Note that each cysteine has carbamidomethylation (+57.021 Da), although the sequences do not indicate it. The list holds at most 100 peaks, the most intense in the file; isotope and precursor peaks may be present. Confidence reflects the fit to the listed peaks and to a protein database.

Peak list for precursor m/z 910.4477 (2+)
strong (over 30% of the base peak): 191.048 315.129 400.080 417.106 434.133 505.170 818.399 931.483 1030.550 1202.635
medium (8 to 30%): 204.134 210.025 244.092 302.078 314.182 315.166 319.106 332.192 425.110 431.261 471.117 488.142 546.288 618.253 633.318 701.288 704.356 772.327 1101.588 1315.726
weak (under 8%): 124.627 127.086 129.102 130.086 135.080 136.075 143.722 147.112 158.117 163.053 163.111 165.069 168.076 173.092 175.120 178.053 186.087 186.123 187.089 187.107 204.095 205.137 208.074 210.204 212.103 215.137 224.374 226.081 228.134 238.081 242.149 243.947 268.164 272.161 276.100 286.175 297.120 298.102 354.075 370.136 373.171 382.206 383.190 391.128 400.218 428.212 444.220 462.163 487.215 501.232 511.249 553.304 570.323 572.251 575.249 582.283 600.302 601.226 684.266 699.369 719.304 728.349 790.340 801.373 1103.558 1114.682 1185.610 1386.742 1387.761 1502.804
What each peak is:
y1	147.112
y2	204.134
y3	332.192
y4	431.261
y5	546.288
y6	633.318
y7	704.356
y8	818.399
y9	931.483
y10	1030.550
y11	1101.588
y12	1202.635
y13	1315.726
b1	191.048
b2	319.106
b3	434.133
b4	505.170
b5	618.253
b6	719.304
b7	790.340
y1-H2O	129.102
y1-NH3	130.086
y2-H2O	186.123
y2-NH3	187.107
y3-H2O	314.182
y3-NH3	315.166
y8-NH3	801.373
y12-NH3	1185.610
b2-NH3	302.078
b3-CH4SO	370.136
b3-NH3	417.106
b4-NH3	488.142
b5-NH3	601.226
b6-H2O	701.288
b7-H2O	772.327
a1	163.053
int(TA)	173.092
int(NA)	186.087
int(IT)	215.137
int(IN)	228.134
int(QD)	244.092
int(AIT-H2O)	268.164
int(TAV)	272.161
int(AIT)	286.175
int(QDA)	315.129
int(ASDV)	373.171
int(QDAI)	428.212
int(NA) 13C	187.089
y2 13C	205.137
Potential peptides:
#1 [Carbamyl]-M[Oxidation]QDAITAVINASDVQGK [probable]
Modified residues: carbamylation on the N-terminus and oxidation on M1; Precursor mass error: +1.5 ppm; Explained intensity: 81%; Backbone bonds with an ion: 16 of 16; Protein match: Allophycocyanin beta chain (apcB, P06113); Residues: 1-17; Species: Synechococcus sp.; Stretches of unproven order: none

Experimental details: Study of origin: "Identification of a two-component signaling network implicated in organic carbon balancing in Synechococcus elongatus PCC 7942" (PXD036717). The sample under study is from Synechococcus elongatus PCC 7942 = FACHB-805. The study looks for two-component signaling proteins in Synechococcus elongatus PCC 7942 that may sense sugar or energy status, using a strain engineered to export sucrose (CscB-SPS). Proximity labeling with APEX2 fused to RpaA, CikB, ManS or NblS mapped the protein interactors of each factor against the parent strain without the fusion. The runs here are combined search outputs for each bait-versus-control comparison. Proteins were subjected to digestion with trypsin. Spectra from Q Exactive. The peak lists were processed by MaxQuant, which moves fragments of known charge to their 1+ m/z.